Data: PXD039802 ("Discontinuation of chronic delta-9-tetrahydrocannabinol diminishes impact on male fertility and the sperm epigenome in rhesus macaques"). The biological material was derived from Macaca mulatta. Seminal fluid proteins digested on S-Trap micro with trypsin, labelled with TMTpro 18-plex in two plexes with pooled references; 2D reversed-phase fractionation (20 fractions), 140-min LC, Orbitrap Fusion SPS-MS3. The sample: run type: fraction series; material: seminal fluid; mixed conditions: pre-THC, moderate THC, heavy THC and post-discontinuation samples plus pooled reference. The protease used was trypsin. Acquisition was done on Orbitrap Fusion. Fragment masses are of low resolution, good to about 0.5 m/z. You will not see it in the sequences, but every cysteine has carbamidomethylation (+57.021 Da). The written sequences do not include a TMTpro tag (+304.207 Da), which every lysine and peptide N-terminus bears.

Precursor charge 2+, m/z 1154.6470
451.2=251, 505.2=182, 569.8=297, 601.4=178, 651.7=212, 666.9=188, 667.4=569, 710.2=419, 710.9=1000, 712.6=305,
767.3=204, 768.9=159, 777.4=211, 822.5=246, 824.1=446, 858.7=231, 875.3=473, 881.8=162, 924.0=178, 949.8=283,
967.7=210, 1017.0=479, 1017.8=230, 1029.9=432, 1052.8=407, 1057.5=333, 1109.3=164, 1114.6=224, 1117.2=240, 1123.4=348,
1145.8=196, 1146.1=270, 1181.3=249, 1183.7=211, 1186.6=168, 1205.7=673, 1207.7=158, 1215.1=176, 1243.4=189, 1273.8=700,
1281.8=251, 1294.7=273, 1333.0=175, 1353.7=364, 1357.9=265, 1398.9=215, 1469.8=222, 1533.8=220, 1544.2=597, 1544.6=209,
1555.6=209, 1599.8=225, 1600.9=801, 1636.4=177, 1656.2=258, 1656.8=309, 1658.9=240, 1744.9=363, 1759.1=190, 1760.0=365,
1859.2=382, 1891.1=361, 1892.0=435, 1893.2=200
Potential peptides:
  ISFEEFVSLMQELK (strong, 90%)
Mods: only the fixed ones
Elemental formula: C94[13C]14H172N18[15N]4O30S
Error: +4.9 ppm
Matched intensity: 15%
Measured neutral mass: 2307.279 Da
Stretches of unproven order: V7-E12
Peak labels:
1892.0: y13 13C
1744.9: b12
1891.1: y13
1057.5: b6
1656.8: y11
451.2: y1
1469.8: b10-H2O
1398.9: y9
1145.8: precursor-H2O++
505.2: b2